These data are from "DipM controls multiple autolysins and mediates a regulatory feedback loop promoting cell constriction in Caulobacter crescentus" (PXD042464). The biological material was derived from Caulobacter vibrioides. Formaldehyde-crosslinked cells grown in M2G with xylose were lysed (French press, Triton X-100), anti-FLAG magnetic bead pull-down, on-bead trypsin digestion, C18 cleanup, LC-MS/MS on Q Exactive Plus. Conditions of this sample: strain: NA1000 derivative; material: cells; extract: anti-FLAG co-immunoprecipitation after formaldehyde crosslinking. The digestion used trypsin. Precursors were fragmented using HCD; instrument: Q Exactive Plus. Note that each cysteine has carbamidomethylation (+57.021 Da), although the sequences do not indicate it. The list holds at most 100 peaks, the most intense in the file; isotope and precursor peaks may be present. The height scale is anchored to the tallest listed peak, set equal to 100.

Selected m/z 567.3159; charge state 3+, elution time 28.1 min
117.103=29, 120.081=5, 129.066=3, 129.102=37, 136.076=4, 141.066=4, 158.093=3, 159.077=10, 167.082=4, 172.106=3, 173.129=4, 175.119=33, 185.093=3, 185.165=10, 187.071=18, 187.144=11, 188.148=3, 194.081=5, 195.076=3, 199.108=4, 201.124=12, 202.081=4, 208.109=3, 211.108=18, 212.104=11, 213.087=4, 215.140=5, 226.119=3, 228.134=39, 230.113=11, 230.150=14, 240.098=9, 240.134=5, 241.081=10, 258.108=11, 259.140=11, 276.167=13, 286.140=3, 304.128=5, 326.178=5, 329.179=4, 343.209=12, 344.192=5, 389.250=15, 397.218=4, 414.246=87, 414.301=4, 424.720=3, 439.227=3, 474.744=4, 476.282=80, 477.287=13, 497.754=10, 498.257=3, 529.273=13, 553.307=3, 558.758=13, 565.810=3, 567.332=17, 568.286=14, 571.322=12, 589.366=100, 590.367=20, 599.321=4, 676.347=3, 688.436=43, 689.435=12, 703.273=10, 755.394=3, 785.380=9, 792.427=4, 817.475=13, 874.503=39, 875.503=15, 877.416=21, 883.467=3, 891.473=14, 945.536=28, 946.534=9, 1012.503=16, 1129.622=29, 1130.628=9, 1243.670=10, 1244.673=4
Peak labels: 129.07 [internal-AG] | 141.07 [internal-SA-H2O] | 158.09 [y1-NH3] | 159.08 [internal-SA] | 167.08 [internal-PS-H2O] | 173.13 [internal-IS-CO] | 175.12 [y1] | 185.09 [internal-PS] | 187.07 [internal-GE] | 187.14 [internal-LT-CO] | 188.15 [internal-LT-CO 13C] | 201.12 [internal-IS] | 211.11 [b2-NH3] | 212.10 [internal-NP] | 215.14 [internal-LT] | 228.13 [b2] | 230.11 [internal-QT] | 230.15 [internal-TK] | 240.10 [internal-AGE-H2O] | 258.11 [internal-AGE] | 259.14 [y2-NH3] | 276.17 [y2] | 286.14 [internal-GEV] | 326.18 [b6-NH3++] | 329.18 [b3] | 344.19 [internal-TKN] | 389.25 [y3] | 476.28 [y4] | 477.29 [y4 13C] | 497.75 [b10-H2O++] | 498.26 [b10-H2O++ 13C] | 553.31 [b5-H2O] | 571.32 [b5] | 589.37 [y5] | 590.37 [y5 13C] | 688.44 [y6] | 689.44 [y6 13C] | 755.39 [b7] | 792.43 [y15-NH3++] | 817.48 [y7] | 874.50 [y8] | 875.50 [y8 13C] | 883.47 [b9] | 945.54 [y9] | 946.53 [y9 13C] | 1012.50 [b10] | 1129.62 [y11] | 1130.63 [y11 13C] | 1243.67 [y12] | 1244.67 [y12 13C]
Best match: VQTKNPSAGEVISLTR (confident)
Modifications: none
Molecular formula: C72H126N22O25
Calculated mass: 1698.9264 Da
Precursor error: -0.3 ppm
Share of listed intensity explained: 67%
Bonds covered: 13 of 15
Protein match: Peptidase, M16 family (CCNA_03699, A0A0H3CC94)
Residues: 812-827
Organism: Caulobacter vibrioides
Neutral mass: 1698.926 Da